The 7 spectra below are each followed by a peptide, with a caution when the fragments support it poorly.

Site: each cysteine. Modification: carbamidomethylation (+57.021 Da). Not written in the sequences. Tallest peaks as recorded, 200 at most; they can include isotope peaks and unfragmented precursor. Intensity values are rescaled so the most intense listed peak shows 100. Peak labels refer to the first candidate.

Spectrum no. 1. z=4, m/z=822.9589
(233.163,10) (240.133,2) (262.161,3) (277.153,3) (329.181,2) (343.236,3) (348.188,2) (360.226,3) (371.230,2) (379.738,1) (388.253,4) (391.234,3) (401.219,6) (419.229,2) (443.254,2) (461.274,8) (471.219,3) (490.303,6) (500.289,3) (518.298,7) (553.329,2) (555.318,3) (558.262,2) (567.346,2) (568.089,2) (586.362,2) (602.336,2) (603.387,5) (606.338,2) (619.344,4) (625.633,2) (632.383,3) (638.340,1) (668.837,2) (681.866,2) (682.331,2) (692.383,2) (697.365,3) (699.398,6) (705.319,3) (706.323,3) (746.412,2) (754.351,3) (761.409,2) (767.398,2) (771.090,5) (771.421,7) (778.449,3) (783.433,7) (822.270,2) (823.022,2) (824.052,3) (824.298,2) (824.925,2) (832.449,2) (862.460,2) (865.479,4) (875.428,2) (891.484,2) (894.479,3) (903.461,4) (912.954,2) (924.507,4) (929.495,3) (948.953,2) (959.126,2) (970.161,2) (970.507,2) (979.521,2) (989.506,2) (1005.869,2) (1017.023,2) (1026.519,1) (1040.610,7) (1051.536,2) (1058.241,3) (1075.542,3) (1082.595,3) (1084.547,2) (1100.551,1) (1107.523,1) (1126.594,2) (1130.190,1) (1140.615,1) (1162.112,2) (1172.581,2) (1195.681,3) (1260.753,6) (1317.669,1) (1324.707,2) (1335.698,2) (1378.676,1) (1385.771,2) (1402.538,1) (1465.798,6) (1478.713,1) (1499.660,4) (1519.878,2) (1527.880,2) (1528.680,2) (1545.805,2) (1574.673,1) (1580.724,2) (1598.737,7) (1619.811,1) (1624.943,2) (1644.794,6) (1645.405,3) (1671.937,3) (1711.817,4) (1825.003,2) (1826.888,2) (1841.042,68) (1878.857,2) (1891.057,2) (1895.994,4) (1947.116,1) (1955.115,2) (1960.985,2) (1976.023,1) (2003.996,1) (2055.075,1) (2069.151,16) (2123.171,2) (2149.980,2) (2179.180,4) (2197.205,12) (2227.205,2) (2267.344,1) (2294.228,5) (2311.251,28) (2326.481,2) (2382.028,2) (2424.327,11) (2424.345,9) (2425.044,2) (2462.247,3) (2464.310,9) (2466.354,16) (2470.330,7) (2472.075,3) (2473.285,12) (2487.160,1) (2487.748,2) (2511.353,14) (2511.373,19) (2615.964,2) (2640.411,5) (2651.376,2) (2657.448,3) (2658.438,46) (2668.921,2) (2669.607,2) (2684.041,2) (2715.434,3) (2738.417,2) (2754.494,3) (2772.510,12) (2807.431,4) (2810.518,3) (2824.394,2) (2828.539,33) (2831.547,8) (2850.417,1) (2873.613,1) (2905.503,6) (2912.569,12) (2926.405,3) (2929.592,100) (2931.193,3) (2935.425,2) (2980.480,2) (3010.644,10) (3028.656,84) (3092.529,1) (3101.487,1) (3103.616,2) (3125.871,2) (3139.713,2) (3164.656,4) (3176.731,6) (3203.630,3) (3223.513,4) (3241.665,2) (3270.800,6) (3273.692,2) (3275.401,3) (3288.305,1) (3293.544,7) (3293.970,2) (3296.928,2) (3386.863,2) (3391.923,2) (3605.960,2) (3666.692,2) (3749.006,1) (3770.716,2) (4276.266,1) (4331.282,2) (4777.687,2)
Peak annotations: 233.163: a2+, 348.188: int(FVT), 360.226: b3+, 371.230: y3-NH3+, 388.253: y3+, 419.229: int(TGLF), 461.274: b4+, 471.219: int(LNQD), 490.303: a5+, 500.289: b5-H2O+, 518.298: b5+, 699.398: y11++, 771.090: y19+++, 771.421: y19+++ isotope, 778.449: b7+, 865.479: b8+, 924.507: y23+++, 1317.669: b12-H2O+, 1335.698: b12+, 1841.042: y15+, 2069.151: y17+, 2179.180: y18-H2O+, 2197.205: y18+, 2294.228: y19-NH3+, 2311.251: y19+, 2424.345: y20+, 2511.373: y21+, 2640.411: y22-H2O+, 2658.438: y22+, 2754.494: y23-NH3+, 2810.518: y24-H2O+, 2828.539: y24+, 2912.569: y25-NH3+, 2929.592: y25+, 3010.644: y26-H2O+, 3028.656: y26+
Possible sequences:
- LFVTGLFSLNQDIPAFKEHLRDFLVQIK: 90%

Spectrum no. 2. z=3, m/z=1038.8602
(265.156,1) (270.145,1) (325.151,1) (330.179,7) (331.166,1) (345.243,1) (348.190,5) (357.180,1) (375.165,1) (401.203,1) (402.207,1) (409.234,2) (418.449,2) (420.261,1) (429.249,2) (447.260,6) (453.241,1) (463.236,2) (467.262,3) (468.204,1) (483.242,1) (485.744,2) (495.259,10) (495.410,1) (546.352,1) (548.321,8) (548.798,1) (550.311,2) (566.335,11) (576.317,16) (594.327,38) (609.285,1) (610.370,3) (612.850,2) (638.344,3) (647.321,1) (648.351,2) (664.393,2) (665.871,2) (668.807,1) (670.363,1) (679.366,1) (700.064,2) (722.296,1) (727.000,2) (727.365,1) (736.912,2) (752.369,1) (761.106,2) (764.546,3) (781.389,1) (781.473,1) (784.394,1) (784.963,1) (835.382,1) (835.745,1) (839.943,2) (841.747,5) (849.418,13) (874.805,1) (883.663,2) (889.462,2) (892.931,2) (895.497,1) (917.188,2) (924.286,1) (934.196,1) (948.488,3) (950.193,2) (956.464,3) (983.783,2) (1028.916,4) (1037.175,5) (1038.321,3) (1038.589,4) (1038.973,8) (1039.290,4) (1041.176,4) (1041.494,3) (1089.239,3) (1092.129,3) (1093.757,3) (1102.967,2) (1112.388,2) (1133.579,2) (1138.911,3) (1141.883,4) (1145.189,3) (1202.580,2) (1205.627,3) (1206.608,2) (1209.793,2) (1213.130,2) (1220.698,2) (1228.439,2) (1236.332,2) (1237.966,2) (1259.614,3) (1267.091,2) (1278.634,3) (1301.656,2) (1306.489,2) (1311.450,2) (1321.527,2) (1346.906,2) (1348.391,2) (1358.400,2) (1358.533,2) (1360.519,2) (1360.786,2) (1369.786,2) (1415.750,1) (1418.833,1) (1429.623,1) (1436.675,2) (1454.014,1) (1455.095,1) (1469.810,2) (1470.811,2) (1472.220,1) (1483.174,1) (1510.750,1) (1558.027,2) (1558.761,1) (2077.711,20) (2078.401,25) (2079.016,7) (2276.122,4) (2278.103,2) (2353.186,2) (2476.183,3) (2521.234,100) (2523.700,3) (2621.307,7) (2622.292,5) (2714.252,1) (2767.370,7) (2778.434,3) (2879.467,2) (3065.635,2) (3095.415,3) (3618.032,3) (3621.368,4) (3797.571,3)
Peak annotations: 330.179: b3-H2O+, 348.190: b3+, 401.203: int(SLEA), 409.234: y3+, 447.260: int(SLFV), 467.262: a4+, 495.259: b4+, 566.335: a5+, 576.317: b5-H2O+, 594.327: b5+, 752.369: y6+, 849.418: y7+, 948.488: y8+, 1205.627: y11+, 1301.656: y24-H2O++, 2079.016: y19+, 2521.234: y23+, 2767.370: y25+
Possible sequences:
- FSLFVPFPTSLEAEIACGSLVPDVEPHR: 90%

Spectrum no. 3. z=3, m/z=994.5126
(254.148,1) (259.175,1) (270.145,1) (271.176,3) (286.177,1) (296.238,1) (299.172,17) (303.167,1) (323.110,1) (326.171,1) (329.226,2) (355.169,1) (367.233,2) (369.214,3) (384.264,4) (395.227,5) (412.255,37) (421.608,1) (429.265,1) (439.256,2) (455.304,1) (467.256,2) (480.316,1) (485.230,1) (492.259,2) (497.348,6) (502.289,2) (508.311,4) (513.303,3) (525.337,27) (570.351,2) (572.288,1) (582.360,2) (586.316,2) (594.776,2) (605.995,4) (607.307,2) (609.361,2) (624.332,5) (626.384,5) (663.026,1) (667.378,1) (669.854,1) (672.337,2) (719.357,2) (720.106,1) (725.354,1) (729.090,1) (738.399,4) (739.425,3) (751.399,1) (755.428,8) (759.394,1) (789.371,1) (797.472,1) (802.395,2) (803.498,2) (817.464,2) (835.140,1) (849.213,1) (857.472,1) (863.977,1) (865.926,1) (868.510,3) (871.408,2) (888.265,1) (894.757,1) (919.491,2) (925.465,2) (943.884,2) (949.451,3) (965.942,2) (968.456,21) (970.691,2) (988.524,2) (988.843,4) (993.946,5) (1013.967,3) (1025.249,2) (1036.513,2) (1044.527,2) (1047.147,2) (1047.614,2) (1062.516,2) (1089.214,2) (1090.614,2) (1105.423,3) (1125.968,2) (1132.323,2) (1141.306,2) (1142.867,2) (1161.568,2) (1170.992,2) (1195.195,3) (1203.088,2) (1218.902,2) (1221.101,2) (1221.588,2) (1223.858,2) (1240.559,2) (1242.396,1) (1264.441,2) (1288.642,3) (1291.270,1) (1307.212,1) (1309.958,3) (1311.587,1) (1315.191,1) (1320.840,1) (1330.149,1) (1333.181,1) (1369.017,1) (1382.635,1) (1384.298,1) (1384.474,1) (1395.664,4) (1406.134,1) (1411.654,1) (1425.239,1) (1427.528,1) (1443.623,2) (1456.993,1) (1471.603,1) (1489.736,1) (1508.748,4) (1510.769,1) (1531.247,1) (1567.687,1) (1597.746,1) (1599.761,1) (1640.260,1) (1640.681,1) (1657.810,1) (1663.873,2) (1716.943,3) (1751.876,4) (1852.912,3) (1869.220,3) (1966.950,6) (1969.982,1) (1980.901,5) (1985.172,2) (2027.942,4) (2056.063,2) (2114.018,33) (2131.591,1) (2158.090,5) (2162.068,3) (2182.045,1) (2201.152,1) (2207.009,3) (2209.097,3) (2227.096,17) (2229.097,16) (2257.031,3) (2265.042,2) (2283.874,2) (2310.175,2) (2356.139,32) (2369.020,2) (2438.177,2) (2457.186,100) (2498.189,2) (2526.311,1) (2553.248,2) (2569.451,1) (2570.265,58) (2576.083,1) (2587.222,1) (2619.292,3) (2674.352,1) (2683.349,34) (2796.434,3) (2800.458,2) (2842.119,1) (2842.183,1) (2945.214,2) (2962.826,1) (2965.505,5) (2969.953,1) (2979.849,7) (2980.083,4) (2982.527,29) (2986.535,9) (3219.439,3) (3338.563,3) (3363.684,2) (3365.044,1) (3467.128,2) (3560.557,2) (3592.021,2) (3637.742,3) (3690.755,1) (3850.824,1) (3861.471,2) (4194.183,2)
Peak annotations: 271.176: a3+, 299.172: b3+, 369.214: int(ALPS), 395.227: b4-NH3+, 412.255: b4+, 508.311: b5-NH3+, 525.337: b5+, 609.361: b6-NH3+, 626.384: b6+, 738.399: b7-NH3+, 755.428: b7+, 868.510: b8+, 871.408: y7+, 968.456: y8+, 988.843: precursor-NH3+++, 1333.181: y24-H2O++, 1395.664: y13+, 1508.748: y14+, 1966.950: y18+, 2114.018: y19+, 2209.097: y20-H2O+, 2227.096: y20+, 2356.139: y21+, 2457.186: y22+, 2553.248: y23-NH3+, 2570.265: y23+, 2683.349: y24+, 2796.434: y25+
Possible sequences:
- ANILITELFDTELIGEGALPSYEHAHK: 98%

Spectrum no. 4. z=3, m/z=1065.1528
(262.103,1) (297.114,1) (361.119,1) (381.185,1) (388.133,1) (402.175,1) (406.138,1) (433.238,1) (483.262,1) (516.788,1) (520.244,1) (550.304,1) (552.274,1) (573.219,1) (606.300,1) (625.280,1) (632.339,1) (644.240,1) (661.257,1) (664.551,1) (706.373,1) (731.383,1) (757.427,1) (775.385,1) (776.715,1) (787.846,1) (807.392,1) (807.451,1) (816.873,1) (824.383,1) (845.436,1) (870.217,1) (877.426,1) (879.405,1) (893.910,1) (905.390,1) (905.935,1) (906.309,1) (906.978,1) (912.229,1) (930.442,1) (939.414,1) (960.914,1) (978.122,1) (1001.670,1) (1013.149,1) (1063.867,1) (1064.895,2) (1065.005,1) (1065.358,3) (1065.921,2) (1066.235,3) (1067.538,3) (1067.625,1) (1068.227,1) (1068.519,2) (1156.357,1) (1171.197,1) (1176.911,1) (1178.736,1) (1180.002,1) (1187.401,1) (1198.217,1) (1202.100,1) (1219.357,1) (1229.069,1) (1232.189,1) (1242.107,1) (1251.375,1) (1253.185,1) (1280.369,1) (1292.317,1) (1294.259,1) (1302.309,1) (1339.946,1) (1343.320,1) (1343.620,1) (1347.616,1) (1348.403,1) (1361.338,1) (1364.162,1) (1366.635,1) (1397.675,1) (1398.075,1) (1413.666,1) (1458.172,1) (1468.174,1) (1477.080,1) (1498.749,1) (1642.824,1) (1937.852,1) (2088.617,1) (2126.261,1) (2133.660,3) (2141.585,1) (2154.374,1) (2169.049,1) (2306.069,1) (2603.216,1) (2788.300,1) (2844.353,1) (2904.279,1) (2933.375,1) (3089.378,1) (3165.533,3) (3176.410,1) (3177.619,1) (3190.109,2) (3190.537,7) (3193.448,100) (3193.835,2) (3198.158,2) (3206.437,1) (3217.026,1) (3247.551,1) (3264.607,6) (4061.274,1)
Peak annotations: 388.133: b4-H2O+, 406.138: b4+, 644.240: b7-NH3+, 661.257: b7+, 787.846: b14++, 939.414: y8+, 960.914: b17-NH3++, 978.122: y26+++, 1229.069: b22++, 1343.620: y12+, 1458.172: y26-NH3++, 1937.852: b17+, 2306.069: y19+, 2788.300: y24+, 3193.448: precursor+
Possible sequences:
- NM(ox)GSPSANIPEHWHYISFGLSDLYGDNR: 60%
- CKLEEMGFKDTDPDSKPFSLQETYEAK: 5%

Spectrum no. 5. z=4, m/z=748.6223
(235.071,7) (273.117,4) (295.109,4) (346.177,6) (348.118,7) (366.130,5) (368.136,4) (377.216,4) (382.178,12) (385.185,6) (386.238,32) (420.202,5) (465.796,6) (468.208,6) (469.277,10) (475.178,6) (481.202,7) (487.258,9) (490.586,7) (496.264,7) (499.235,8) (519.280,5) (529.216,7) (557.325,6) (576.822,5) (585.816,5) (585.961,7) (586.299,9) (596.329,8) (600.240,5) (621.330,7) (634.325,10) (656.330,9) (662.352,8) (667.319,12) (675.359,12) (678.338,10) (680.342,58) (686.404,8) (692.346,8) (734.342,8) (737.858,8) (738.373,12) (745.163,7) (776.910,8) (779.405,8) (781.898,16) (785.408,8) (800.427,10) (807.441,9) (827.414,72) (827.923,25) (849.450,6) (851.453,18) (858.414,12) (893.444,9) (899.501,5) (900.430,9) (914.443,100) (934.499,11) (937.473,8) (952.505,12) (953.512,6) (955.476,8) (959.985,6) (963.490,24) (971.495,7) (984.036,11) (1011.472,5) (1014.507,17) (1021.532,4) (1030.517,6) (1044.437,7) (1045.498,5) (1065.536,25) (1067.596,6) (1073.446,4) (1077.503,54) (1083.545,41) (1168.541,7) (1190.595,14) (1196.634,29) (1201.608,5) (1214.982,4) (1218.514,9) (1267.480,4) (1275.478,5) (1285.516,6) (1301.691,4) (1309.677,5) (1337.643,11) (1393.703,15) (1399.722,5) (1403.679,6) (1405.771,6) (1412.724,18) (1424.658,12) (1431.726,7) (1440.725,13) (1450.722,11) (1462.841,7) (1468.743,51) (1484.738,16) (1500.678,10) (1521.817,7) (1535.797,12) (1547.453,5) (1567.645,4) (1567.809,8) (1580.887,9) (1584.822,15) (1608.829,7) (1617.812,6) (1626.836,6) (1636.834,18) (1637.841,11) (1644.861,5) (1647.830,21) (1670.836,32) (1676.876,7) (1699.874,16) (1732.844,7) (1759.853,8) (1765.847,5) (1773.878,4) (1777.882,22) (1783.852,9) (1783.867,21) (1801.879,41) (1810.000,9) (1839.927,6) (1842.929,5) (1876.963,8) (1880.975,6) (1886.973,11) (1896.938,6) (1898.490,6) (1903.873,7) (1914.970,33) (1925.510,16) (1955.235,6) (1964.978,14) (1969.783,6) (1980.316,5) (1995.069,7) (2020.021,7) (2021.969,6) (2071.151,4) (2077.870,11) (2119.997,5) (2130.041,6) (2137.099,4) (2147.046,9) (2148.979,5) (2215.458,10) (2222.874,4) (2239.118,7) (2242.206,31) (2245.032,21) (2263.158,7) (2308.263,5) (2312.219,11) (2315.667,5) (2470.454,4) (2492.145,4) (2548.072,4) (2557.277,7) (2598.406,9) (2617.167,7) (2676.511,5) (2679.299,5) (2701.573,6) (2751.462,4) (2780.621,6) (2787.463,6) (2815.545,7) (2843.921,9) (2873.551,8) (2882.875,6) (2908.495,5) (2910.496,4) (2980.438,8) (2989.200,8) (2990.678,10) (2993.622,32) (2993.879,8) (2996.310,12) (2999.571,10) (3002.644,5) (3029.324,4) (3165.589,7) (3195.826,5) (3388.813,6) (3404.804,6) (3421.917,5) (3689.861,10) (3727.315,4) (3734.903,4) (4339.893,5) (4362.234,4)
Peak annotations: 273.117: int(SQG), 295.109: int(FM(ox)), 346.177: int(ITM), 382.178: int(SFF), 386.238: y4+, 469.277: y5-CH4SO+, 680.342: y6+, 738.373: b6+, 827.414: y7+, 851.453: b7+, 914.443: y8+, 934.499: b8-H2O+, 952.505: b8+, 953.512: b8+ isotope, 1011.472: y18-H2O++, 1030.517: b18-H2O++, 1065.536: b9-H2O+, 1077.503: y9+, 1083.545: b9+, 1190.595: y10+, 1196.634: b10+, 1337.643: y11+, 1393.703: b12-H2O+, 1424.658: y12+, 1450.722: b13-H2O+, 1468.743: b13+, 1567.809: b14+, 1636.834: b15-H2O+, 1637.841: b15-H2O+ isotope, 1773.878: a16+, 1783.867: b16-H2O+, 1801.879: b16+, 1886.973: a17+, 1896.938: b17-H2O+, 1914.970: b17+, 2021.969: y18-H2O+, 2147.046: b19-H2O+
Possible sequences:
- TEHKLEITMLSQGVSM(ox)LYSFFM(ox)PAAK: 99%

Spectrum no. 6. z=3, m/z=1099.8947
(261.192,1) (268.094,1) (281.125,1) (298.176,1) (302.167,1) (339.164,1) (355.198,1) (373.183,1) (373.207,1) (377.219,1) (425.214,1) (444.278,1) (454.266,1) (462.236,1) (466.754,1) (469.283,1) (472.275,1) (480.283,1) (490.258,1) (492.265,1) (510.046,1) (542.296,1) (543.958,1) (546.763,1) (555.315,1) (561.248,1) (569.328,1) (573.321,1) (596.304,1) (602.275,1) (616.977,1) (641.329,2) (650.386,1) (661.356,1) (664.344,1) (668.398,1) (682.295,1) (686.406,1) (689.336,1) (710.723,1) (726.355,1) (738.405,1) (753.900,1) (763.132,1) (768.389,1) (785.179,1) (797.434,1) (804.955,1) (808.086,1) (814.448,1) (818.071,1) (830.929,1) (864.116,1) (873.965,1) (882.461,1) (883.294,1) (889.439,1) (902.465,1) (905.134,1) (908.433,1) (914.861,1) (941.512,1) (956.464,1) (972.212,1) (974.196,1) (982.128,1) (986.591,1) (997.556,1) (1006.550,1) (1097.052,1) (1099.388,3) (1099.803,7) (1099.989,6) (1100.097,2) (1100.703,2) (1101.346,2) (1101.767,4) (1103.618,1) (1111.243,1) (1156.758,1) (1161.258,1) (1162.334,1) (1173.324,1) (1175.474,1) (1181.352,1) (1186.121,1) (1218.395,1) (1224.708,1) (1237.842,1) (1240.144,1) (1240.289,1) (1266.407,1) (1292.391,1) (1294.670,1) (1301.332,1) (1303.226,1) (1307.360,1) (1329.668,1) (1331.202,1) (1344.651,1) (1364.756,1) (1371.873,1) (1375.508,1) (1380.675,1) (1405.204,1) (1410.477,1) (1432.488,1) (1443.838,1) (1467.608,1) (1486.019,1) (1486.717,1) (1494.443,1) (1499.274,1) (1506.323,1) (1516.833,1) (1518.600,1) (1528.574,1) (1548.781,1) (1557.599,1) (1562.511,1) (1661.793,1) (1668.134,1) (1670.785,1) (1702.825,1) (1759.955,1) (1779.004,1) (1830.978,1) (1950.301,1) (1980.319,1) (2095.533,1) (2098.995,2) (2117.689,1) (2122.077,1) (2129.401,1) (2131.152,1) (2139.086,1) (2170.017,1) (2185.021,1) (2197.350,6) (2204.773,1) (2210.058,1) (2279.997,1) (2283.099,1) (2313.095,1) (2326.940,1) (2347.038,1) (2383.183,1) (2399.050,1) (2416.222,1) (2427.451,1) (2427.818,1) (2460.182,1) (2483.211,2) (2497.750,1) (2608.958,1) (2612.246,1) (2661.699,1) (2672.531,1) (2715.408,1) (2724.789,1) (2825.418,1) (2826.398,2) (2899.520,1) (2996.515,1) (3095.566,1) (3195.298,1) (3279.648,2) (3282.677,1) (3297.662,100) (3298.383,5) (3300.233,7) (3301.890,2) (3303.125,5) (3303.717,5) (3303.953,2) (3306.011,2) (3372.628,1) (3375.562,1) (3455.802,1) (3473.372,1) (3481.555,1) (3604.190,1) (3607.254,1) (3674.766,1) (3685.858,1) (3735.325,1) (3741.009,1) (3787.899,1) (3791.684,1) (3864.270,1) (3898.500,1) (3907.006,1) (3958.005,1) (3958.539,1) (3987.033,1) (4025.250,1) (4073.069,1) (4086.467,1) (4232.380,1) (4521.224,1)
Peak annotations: 302.167: b3+, 355.198: b4-H2O+, 373.207: b4+, 444.278: a5+, 454.266: b5-H2O+, 472.275: b5+, 546.763: y8++, 555.315: b6-H2O+, 573.321: b6+, 596.304: y9++, 641.329: y5+, 668.398: b7-H2O+, 686.406: b7+, 797.434: b8-H2O+, 997.556: b10-H2O+, 2098.995: y17+, 2170.017: y18+, 2283.099: y19+, 2483.211: y21+, 2612.246: y22+, 2826.398: y24+, 2996.515: y26+, 3095.566: y27+, 3297.662: precursor+
Possible sequences:
- TTVAVTLETVLAGHENWVNAVHWQPSFYK: 90%

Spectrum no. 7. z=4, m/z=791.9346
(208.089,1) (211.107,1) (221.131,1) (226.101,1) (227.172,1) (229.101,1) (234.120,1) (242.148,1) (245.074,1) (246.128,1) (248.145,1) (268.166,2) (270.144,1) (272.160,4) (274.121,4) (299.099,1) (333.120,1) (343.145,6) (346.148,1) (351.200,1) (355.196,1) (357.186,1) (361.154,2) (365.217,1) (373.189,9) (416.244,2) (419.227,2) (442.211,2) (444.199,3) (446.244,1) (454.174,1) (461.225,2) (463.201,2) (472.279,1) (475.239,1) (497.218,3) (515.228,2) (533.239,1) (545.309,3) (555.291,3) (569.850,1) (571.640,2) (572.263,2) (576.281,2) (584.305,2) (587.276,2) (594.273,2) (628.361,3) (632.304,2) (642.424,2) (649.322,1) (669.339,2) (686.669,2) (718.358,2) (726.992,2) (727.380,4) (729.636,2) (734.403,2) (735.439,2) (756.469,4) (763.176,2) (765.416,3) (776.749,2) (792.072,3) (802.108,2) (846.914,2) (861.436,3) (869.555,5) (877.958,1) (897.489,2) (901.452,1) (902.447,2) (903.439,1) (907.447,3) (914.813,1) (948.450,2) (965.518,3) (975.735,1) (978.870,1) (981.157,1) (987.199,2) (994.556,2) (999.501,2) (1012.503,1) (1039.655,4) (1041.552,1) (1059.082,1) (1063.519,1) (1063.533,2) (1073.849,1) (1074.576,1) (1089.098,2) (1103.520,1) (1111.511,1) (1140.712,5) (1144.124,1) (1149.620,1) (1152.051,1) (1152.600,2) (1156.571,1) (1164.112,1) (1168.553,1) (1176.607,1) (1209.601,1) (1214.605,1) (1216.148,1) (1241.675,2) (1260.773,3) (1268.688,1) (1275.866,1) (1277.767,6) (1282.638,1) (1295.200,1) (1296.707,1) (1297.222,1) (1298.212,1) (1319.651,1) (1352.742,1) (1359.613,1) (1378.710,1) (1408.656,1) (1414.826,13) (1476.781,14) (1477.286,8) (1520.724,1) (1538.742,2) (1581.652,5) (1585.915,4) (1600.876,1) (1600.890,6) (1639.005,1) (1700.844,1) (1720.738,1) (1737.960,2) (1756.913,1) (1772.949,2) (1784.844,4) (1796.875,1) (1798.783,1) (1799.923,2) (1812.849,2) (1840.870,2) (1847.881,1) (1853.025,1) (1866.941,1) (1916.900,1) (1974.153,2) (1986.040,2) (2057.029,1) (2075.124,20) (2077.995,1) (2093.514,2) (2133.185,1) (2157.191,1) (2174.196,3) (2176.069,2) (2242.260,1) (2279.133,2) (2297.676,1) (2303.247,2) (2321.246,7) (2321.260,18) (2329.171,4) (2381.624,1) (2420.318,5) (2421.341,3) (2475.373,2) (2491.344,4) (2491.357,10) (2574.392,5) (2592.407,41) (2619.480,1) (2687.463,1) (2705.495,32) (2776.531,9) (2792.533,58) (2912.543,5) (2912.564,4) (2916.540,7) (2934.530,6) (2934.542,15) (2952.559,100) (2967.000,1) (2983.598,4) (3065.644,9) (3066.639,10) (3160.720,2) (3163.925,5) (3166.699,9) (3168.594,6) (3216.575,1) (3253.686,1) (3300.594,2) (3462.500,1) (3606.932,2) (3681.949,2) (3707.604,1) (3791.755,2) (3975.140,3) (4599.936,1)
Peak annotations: 242.148: int(LQ), 246.128: int(LC-CO), 272.160: int(TAV), 274.121: int(LC), 343.145: int(LCS-H2O), 361.154: int(LCS), 373.189: b3+, 419.227: int(TAVF), 442.211: b4-H2O+, 472.279: y12+++, 475.239: int(SHLH), 555.291: b5-H2O+, 584.305: b16+++, 642.424: y5+, 727.380: b7-H2O+, 756.469: y6+, 869.555: y7+, 994.556: y17++, 1039.655: y9+, 1063.533: b19++, 1140.712: y10+, 1277.767: y11+, 1296.707: y23++, 1414.826: y12+, 1476.781: y26++, 1477.286: y26++ isotope, 1600.890: y14+, 1737.960: y15+, 2075.124: y18+, 2157.191: y19-NH3+, 2174.196: y19+, 2303.247: y20-H2O+, 2321.260: y20+, 2420.318: y21+, 2421.341: y21+ isotope, 2491.357: y22+, 2574.392: y23-H2O+, 2592.407: y23+, 2687.463: y24-H2O+, 2705.495: y24+, 2792.533: y25+, 2934.542: y26-H2O+, 2952.559: y26+, 3065.644: y27+, 3066.639: y27+ isotope
Possible sequences:
- VLCSLTAVFVSHLHADHHTGLLNILLQR: 99%

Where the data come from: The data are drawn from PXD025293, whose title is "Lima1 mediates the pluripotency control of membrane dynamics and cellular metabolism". Organism of origin: Mus musculus. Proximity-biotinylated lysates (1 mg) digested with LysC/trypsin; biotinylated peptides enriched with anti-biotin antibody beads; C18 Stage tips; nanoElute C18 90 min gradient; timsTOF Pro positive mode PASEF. Digestion enzyme: trypsin. MS instrument: timsTOF Pro. Fragment m/z values are singly charged equivalents where a charge could be assigned, and as recorded otherwise.